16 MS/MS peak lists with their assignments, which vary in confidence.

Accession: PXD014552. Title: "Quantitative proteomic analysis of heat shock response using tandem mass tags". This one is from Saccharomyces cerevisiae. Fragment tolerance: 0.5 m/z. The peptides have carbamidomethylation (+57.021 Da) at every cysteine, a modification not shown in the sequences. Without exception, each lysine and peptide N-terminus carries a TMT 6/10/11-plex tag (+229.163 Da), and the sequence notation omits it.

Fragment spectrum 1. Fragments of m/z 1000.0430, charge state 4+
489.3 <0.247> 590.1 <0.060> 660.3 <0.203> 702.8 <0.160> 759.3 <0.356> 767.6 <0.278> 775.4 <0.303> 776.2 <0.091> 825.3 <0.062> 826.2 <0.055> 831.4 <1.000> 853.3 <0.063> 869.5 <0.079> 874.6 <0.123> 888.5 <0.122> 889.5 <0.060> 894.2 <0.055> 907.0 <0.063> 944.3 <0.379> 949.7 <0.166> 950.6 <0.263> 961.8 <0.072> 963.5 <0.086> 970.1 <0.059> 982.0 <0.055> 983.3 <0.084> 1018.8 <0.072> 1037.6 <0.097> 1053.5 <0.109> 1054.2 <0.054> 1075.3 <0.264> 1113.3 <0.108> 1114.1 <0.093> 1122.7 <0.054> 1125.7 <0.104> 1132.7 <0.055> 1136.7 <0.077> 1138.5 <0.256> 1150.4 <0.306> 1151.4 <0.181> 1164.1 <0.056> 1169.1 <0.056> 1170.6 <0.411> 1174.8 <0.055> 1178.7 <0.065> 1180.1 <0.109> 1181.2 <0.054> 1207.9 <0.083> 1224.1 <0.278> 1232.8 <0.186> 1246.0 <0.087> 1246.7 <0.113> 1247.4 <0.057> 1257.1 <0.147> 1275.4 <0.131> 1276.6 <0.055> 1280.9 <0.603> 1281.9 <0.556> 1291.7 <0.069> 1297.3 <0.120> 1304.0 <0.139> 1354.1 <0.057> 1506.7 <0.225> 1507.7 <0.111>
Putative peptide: VSEDDLFDQLDSEGIKVDEIICGKDLK - near certain
Peak assignments: {"y2": 489.3, "y5": 1018.8, "y6": 1178.7, "y7": 1291.7, "y9 2+": 767.6, "y11 2+": 874.6, "y14 2+": 1138.5, "y14 3+": 759.3, "y16 2+": 1246.7, "y16 3+": 831.4, "y17 2+": 1304.0, "y17 3+": 869.5, "y21 3+": 1037.6, "y22 3+": 1075.3, "y23 3+": 1113.3, "b4": 660.3, "b5": 775.4, "b6": 888.5, "b8": 1150.4, "b11": 1506.7, "b16 2+": 1125.7, "b18 2+": 1232.8, "b19 2+": 1297.3, "b20 2+": 1354.1, "b25 3+": 1170.6, "b26 3+": 1207.9, "b5 isotope": 776.2, "b6 isotope": 889.5, "b8 isotope": 1151.4, "b11 isotope": 1507.7}

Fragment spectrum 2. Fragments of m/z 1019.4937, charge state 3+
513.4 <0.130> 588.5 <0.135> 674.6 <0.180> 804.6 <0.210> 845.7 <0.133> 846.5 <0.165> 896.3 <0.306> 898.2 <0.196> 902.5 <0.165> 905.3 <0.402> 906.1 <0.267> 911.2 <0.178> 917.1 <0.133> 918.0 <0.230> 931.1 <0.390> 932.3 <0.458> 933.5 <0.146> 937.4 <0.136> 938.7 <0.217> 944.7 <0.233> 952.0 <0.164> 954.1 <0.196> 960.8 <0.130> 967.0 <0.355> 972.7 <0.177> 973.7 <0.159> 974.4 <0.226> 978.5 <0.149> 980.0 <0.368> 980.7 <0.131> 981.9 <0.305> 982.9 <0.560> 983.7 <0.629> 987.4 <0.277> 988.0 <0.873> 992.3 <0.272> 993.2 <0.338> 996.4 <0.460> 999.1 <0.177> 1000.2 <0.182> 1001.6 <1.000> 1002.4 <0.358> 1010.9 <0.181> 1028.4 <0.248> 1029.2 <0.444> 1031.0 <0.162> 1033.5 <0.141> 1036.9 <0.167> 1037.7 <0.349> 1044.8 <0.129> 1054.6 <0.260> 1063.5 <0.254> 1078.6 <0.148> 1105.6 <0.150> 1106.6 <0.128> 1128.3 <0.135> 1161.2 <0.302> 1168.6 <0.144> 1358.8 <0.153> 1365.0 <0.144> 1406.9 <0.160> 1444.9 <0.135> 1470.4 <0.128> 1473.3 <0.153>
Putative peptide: no peptide assigned

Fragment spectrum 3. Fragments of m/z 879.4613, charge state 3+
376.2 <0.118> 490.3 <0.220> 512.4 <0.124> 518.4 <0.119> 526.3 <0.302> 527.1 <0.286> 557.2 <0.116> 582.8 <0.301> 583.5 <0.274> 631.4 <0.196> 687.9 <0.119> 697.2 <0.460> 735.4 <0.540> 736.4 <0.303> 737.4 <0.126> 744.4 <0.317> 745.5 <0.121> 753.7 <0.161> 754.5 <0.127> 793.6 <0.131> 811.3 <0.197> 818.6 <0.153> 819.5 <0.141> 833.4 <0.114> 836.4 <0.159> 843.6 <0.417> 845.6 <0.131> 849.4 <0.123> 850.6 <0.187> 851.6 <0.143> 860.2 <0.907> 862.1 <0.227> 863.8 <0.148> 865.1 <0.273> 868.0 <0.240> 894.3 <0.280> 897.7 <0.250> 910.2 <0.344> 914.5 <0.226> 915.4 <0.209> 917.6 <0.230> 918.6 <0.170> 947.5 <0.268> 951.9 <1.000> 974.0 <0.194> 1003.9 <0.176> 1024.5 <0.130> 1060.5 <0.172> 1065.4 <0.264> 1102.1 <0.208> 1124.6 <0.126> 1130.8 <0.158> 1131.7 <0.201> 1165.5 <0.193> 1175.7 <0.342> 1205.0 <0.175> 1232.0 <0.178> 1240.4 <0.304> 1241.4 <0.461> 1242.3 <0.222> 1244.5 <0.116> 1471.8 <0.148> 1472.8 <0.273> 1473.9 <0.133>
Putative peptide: CQLLVGTNEATVRDDVSNFLR - near certain
Peak assignments: {"y6": 735.4, "y7": 850.6, "y12 2+": 697.2, "y14 2+": 818.6, "y16 2+": 897.7, "y18 2+": 1003.9, "y19 2+": 1060.5, "b2": 518.4, "b3": 631.4, "b4": 744.4, "b5": 843.6, "b9": 1244.5, "b13 2+": 836.4, "b14 2+": 894.3, "b15 2+": 951.9, "b20 2+": 1232.0, "y7-NH3": 833.4, "a2": 490.3, "y8-H2O or y17 2+": 947.5, "y6 isotope": 736.4, "b4 isotope": 745.5}

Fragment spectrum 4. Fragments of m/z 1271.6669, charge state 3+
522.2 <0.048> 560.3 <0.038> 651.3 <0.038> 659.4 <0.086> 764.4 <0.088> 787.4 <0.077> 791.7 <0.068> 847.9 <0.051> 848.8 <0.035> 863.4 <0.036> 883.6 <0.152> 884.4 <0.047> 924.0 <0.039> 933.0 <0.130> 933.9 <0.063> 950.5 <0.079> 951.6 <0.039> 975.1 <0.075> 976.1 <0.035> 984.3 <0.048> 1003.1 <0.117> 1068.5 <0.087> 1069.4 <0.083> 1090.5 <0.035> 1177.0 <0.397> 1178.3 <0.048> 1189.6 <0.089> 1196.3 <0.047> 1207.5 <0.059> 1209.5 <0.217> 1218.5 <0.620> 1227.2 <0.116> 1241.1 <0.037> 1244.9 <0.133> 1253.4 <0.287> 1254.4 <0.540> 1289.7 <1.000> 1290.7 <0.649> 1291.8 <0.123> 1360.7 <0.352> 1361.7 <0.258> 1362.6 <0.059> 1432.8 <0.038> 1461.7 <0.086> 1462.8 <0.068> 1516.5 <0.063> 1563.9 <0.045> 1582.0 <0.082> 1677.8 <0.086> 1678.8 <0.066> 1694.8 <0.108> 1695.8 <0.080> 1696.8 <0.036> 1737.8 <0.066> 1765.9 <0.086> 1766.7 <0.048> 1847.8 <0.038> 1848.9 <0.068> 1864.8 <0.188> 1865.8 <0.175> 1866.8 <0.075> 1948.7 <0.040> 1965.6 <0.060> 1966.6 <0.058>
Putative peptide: GSSVVGAGM[Oxidation]VVNDYLAVTGLDTTAPELSVIESIFR - near certain
Peak assignments: {"y4": 522.2, "y5": 651.3, "y6": 764.4, "y7": 863.4, "y8": 950.5, "y11": 1289.7, "y12": 1360.7, "y13": 1461.7, "y15": 1677.8, "b4": 560.3, "b5": 659.4, "b7": 787.4, "b10": 1090.5, "b11": 1189.6, "b15": 1694.8, "b16": 1765.9, "b16 2+": 883.6, "b17": 1864.8, "b17 2+": 933.0, "b20 2+": 1068.5, "b22 2+": 1177.0, "b23 2+": 1227.2, "b30 2+": 1582.0, "b17-H2O 2+": 924.0, "b19-H2O 2+": 1003.1, "b23-H2O 2+": 1218.5, "b29-H2O 2+": 1516.5, "y8 isotope": 951.6, "y11 isotope": 1290.7, "y12 isotope": 1361.7, "y13 isotope": 1462.8, "y15 isotope": 1678.8, "b15 isotope": 1695.8, "b16 isotope": 1766.7, "b17 isotope": 1865.8}

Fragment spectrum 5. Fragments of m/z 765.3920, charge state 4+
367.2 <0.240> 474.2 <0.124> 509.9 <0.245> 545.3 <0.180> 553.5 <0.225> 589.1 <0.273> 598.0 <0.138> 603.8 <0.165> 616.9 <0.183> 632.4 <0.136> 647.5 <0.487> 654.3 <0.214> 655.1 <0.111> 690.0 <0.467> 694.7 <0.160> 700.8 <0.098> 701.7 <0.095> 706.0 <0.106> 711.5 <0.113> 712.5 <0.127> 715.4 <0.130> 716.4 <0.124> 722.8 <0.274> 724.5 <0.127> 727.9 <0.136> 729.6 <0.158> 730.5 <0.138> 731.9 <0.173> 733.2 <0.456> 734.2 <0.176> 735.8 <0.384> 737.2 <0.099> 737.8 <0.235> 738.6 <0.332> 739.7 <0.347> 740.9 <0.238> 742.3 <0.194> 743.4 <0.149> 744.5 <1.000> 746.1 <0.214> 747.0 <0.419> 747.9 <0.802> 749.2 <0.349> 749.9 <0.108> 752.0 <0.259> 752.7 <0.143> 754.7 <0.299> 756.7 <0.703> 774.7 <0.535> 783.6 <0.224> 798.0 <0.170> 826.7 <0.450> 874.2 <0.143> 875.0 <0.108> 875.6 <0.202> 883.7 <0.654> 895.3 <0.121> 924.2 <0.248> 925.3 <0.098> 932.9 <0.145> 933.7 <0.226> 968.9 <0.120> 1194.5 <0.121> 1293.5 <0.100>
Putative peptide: TDVSEGCSEVNGSEATTSADVKK - near certain
Peak assignments: {"y5 2+": 509.9, "y6 2+": 553.5, "y9 2+": 690.0, "y10 2+": 754.7, "y11 2+": 798.0, "y12 2+": 826.7, "y13 2+": 883.7, "y17 3+": 747.9, "b3": 545.3, "b4": 632.4, "b9": 1194.5, "b10": 1293.5, "b10 2+": 647.5, "b12 2+": 733.2, "y2-H2O": 715.4}

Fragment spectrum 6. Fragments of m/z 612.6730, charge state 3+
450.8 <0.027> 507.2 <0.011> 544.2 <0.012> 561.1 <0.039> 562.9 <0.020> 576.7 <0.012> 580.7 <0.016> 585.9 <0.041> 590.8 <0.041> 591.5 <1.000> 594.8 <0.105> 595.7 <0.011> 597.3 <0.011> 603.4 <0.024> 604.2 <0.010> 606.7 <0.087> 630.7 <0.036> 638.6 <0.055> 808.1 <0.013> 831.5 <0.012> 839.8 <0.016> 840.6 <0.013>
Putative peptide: unassigned

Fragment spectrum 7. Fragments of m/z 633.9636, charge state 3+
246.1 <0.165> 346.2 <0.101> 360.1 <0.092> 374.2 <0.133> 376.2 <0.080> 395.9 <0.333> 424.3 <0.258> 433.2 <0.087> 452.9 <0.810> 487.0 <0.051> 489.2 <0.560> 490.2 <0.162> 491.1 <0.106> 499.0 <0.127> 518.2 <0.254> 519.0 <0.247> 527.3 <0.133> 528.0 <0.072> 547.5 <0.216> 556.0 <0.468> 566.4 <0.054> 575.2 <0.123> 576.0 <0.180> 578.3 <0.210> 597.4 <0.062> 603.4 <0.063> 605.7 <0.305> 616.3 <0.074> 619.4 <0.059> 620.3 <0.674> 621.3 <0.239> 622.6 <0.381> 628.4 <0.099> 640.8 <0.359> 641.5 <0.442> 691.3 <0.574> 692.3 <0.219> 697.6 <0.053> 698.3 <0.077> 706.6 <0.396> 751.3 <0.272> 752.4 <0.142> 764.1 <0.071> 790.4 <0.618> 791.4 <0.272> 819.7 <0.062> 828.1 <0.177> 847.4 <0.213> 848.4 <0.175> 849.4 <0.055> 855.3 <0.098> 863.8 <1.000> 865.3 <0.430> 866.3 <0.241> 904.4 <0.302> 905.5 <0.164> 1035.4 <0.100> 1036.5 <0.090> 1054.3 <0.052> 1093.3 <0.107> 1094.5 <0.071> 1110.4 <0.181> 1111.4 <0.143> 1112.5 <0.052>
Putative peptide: STCIVGGMNMMDQAR - near certain
Peak assignments: {"y2": 246.1, "y3": 374.2, "y4": 489.2, "y5": 620.3, "y6": 751.3, "y6 2+": 376.2, "y7": 865.3, "y7 2+": 433.2, "y8 2+": 499.0, "y9 2+": 527.3, "y10": 1110.4, "y10 2+": 556.0, "y11 2+": 605.7, "b3": 578.3, "b4": 691.3, "b5": 790.4, "b6": 847.4, "b7": 904.4, "b7 2+": 452.9, "b9 2+": 575.2, "b10 2+": 640.8, "b11 2+": 706.6, "b13 2+": 828.1, "b14 2+": 863.8, "b9-H2O 2+": 566.4, "y7-H2O 2+ or b6 2+": 424.3, "b8 2+ or y9-H2O 2+": 518.2, "b8 or y9-H2O": 1035.4, "y4 isotope": 490.2, "y5 isotope": 621.3, "b4 isotope": 692.3, "y6 isotope": 752.4, "b5 isotope": 791.4, "y7 isotope": 866.3, "b7 isotope": 905.5, "y10 isotope": 1111.4}

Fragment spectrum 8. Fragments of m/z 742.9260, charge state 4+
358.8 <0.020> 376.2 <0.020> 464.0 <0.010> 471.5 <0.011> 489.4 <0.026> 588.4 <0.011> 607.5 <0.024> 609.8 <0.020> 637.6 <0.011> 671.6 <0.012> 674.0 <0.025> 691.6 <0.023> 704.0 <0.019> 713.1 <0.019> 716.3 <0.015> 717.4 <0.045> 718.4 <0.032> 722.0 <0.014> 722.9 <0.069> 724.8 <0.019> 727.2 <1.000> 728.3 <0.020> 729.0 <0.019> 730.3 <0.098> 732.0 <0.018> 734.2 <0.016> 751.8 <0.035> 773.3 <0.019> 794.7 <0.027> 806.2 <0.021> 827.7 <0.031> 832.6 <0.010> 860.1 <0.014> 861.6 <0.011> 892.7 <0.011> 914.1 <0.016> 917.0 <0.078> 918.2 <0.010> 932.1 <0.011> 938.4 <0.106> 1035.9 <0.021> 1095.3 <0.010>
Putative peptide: EKPLTGEQQKM[Oxidation]YDEVLK - near certain
Peak assignments: {"y1": 376.2, "y2": 489.4, "y4": 717.4, "b2 2+": 358.8, "b7 2+": 607.5, "b10 3+": 609.8}

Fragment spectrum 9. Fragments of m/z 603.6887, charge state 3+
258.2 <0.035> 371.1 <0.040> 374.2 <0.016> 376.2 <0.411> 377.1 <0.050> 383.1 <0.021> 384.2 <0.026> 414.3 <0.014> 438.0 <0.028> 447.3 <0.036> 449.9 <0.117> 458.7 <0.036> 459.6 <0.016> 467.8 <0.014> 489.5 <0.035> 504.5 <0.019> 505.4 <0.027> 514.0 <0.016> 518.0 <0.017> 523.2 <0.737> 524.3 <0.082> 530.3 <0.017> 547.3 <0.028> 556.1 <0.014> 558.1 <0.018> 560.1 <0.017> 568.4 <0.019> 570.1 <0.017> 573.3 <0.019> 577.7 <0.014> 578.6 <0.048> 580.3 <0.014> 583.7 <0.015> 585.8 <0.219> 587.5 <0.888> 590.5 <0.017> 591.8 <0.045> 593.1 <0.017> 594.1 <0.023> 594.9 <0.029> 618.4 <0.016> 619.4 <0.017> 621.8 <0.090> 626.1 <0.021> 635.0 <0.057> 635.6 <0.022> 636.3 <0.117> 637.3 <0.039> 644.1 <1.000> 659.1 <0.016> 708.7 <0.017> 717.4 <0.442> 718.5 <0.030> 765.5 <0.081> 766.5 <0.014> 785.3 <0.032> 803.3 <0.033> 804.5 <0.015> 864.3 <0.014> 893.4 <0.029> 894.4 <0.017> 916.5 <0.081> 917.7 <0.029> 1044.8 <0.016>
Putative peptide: none found

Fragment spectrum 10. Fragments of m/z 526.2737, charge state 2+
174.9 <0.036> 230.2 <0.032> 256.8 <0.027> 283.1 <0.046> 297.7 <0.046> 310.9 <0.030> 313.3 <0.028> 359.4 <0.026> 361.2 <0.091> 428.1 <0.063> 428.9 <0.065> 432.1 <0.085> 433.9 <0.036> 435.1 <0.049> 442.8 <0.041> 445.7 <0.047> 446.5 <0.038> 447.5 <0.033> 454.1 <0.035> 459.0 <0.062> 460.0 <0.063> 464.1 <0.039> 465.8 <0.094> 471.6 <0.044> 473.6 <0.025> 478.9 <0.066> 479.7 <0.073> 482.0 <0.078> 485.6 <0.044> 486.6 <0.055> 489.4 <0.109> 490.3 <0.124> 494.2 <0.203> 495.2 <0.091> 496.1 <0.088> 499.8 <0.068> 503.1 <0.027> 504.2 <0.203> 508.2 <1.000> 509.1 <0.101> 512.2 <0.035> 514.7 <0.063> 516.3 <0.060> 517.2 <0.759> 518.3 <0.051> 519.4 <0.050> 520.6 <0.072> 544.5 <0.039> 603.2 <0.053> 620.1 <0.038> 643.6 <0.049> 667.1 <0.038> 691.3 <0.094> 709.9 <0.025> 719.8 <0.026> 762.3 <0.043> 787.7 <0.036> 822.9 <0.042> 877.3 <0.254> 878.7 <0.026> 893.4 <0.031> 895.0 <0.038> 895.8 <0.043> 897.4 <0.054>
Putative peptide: unassigned

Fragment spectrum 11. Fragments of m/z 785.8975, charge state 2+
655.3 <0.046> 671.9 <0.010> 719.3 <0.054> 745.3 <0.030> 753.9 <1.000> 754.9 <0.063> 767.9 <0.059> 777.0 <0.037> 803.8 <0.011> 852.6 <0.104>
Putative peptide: unidentified

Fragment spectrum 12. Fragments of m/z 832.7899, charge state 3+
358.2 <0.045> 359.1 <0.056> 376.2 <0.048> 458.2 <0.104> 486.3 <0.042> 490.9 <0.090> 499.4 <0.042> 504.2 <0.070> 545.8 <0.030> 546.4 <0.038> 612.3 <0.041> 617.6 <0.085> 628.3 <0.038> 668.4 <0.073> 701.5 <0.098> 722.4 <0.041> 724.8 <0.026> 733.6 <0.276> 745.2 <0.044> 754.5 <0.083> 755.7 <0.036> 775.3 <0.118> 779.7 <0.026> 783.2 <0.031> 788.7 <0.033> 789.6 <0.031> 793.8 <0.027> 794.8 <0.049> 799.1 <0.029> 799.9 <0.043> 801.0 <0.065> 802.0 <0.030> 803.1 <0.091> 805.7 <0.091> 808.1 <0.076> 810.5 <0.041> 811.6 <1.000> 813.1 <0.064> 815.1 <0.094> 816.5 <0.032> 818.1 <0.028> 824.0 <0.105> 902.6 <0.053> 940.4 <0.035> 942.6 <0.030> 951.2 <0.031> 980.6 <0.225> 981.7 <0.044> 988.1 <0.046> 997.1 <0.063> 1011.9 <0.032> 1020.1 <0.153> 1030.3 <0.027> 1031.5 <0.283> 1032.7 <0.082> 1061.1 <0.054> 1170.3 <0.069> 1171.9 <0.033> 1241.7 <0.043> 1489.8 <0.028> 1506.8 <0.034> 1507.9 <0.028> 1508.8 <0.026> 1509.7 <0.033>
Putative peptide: EVPLYAEPIM[Oxidation]QPEHLQK - near certain
Peak assignments: {"y1": 376.2, "y2": 504.2, "y4": 754.5, "y6": 980.6, "y6 2+": 490.9, "y8 2+": 628.3, "y10 2+": 733.6, "y15 2+": 1020.1, "b2": 458.2, "b4": 668.4, "b6": 902.6, "b7": 1031.5, "b9": 1241.7, "b14 2+": 940.4, "b15 2+": 997.1, "y2-H2O": 486.3, "b9-H2O 2+": 612.3, "y4 isotope": 755.7, "y6 isotope": 981.7, "b7 isotope": 1032.7}

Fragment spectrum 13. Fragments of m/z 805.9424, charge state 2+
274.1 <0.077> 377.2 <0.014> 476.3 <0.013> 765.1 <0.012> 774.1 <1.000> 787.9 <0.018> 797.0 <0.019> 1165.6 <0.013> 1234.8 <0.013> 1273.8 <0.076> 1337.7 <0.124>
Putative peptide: not identified

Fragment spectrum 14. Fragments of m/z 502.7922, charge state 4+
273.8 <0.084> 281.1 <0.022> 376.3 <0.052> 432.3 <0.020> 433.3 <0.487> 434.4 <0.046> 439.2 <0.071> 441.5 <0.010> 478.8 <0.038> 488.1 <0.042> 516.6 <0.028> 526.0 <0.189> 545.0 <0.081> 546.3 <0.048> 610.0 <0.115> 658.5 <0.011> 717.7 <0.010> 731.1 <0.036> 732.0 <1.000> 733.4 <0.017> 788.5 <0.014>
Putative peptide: not identified

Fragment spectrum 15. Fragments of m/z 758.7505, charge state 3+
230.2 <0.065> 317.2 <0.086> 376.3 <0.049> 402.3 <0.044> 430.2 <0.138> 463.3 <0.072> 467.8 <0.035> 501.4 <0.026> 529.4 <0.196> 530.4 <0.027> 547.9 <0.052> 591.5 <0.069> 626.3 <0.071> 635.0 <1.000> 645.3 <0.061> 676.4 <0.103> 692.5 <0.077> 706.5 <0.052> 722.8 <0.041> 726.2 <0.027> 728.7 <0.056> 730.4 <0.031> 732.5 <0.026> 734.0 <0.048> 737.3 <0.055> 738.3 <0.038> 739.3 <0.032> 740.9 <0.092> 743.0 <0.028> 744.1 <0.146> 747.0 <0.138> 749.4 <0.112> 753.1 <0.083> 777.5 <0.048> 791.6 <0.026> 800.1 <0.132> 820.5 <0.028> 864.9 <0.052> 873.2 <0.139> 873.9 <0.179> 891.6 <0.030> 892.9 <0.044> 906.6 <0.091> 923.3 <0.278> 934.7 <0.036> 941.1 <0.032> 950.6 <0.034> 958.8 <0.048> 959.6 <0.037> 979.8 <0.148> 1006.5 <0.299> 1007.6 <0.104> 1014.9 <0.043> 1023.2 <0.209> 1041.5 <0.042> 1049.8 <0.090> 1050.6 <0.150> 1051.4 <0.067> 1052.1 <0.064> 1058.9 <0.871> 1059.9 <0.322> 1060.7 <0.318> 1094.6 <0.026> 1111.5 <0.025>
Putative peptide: SIVFTNDSSCNKSK - near certain
Peak assignments: {"y1": 376.3, "y2": 463.3, "y3": 820.5, "y4": 934.7, "y4 2+": 467.8, "y5": 1094.6, "y7 2+": 635.0, "y8 2+": 692.5, "y9 2+": 749.4, "y10 2+": 800.1, "y11 2+": 873.9, "y12 2+": 923.3, "y13 2+": 979.8, "b1": 317.2, "b2": 430.2, "b3": 529.4, "b4": 676.4, "b5": 777.5, "b6": 891.6, "b7": 1006.5, "b12 2+": 906.6, "a2": 402.3, "a3": 501.4, "y9-NH3 2+ or y9-H2O 2+": 740.9, "prec-H2O 3+": 753.1, "b3 isotope": 530.4, "b7 isotope": 1007.6}

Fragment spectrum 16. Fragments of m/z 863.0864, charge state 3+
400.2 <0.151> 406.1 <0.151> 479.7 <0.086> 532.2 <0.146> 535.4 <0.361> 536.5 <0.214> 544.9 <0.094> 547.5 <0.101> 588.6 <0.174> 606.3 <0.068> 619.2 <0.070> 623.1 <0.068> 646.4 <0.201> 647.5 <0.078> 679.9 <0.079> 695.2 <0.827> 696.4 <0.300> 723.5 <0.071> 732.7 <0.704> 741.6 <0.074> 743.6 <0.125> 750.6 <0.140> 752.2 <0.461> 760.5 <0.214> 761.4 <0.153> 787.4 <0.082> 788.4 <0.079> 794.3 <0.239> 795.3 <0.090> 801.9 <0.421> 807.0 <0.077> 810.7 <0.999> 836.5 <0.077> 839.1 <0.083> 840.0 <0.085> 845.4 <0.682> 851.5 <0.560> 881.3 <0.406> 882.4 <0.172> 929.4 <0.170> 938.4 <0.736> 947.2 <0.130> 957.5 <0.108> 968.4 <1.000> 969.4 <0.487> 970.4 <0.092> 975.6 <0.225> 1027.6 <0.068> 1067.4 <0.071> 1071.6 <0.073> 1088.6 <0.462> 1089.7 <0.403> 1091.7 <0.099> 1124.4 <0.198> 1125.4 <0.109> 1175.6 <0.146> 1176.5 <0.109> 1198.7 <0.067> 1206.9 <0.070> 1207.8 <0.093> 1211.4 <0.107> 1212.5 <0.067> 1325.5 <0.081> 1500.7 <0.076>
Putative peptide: AVFVNGGTISSNSGVSSVCECAR - near certain
Peak assignments: {"y3": 406.1, "y4": 535.4, "y5": 695.2, "y6": 794.3, "y7": 881.3, "y8": 968.4, "y9": 1067.4, "y10": 1124.4, "y11": 1211.4, "y11 2+": 606.3, "y12": 1325.5, "y14 2+": 750.6, "y15 2+": 807.0, "b2": 400.2, "b4": 646.4, "b5": 760.5, "b8": 975.6, "b9": 1088.6, "b9 2+": 544.9, "b10": 1175.6, "b10 2+": 588.6, "b13 2+": 732.7, "b15 2+": 810.7, "b18 2+": 947.2, "b20 2+": 1091.7, "b22 2+": 1206.9, "b8-H2O": 957.5, "b9-NH3": 1071.6, "b11-H2O 2+": 623.1, "b12-H2O 2+": 679.9, "b13-H2O 2+": 723.5, "b14-H2O 2+": 752.2, "b4 isotope": 647.5, "y5 isotope": 696.4, "y6 isotope": 795.3, "y7 isotope": 882.4, "y8 isotope": 969.4, "b9 isotope": 1089.7, "y10 isotope": 1125.4, "b10 isotope": 1176.5, "y11 isotope": 1212.5}